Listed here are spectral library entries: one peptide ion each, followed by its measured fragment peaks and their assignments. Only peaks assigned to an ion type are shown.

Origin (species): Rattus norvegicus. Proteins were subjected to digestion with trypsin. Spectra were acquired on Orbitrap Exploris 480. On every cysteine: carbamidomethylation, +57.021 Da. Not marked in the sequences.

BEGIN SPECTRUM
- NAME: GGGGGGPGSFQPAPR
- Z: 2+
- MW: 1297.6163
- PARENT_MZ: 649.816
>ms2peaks
120.081 37 Imm-F; 127.087 61 internal-GP-CO; 155.081 106 internal-GP; 172.072 90 b3; 175.119 244 y1; 201.098 67 a4; 212.103 54 internal-GGP; 229.093 105 b4
269.125 32 internal-GGGP; 272.172 234 y2; 286.115 73 b5; 325.125 254 b6-H2O; 343.136 75 b6; 343.208 74 y3; 422.177 42 b7-H2O; 440.261 999 y4
469.745 56 y9-H2O++; 470.241 43 y9-NH3++; 478.751 392 y9++; 479.200 59 b8-H2O; 507.261 65 y10++; 517.240 76 internal-PGSFQ; 566.231 60 b9-H2O; 568.320 226 y5
640.808 66 p-H2O++; 713.301 41 b10-H2O; 715.388 351 y6; 802.420 260 y7; 841.353 41 b11-H2O; 859.443 318 y8; 956.494 753 y9; 1013.516 216 y10
1070.537 128 y11; 1127.556 34 y12
END SPECTRUM
Chance of being right: 0.99

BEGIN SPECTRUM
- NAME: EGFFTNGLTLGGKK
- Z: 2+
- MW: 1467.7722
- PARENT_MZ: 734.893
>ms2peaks
120.081 999 Imm-F; 129.102 494 y1-H2O; 147.113 150 y1; 187.071 200 b2; 334.140 156 b3; 389.251 133 y4; 502.335 74 y5; 564.245 45 b5-H2O
568.328 39 y11++; 603.383 110 y6; 773.489 163 y8; 887.532 257 y9; 988.580 340 y10; 1135.649 179 y11
END SPECTRUM
Chance of being right: 0.99

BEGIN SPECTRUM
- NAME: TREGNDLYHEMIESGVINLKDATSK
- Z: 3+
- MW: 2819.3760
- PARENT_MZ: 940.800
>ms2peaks
129.102 498 y1-H2O; 136.076 145 Imm-Y; 147.113 361 y1; 234.145 83 y2; 406.230 103 y4; 521.257 304 y5; 649.351 97 y6; 673.290 186 b6
730.333 129 b12++; 786.368 91 b7; 876.474 97 y8; 949.436 309 b8; 989.567 194 y9; 1086.496 234 b9; 1145.654 111 y11; 1187.552 89 a10
1215.539 999 b10; 1232.693 141 y12; 1346.578 523 b11; 1361.734 161 y13; 1474.801 88 y14; 1588.708 196 b13; 1675.749 89 b14; 1714.758 116 b15-H2O
1732.762 115 b15; 1803.836 92 a16; 1831.823 154 b16; 2058.961 87 b18
END SPECTRUM
Chance of being right: 0.99

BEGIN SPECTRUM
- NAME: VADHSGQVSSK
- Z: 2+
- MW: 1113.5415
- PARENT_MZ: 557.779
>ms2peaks
129.102 999 y1-H2O; 143.118 70 a2; 147.113 383 y1; 171.113 104 b2; 234.145 165 y2; 258.145 88 a3; 321.178 116 y3; 406.206 62 y8-H2O++
415.212 182 y8++; 472.727 102 y9++; 508.245 100 y10++; 548.774 182 p-H2O++; 605.328 107 y6; 692.359 175 y7; 695.312 116 b7; 829.420 60 y8
944.450 61 y9
END SPECTRUM
Chance of being right: 0.99

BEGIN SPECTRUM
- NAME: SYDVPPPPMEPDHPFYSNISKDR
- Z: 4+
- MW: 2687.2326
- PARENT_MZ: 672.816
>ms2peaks
120.081 276 Imm-F; 136.076 251 Imm-Y; 175.119 290 y1; 223.108 724 a2; 251.102 374 b2; 312.155 159 internal-DVP; 366.129 999 b3; 505.273 135 y4
819.428 163 y7; 982.497 230 y8; 1129.564 127 y9; 1226.615 596 y10; 1575.753 151 y13; 1932.891 293 y16; 2029.946 912 y17; 2126.998 280 y18
2224.045 136 y19
END SPECTRUM
Chance of being right: 0.99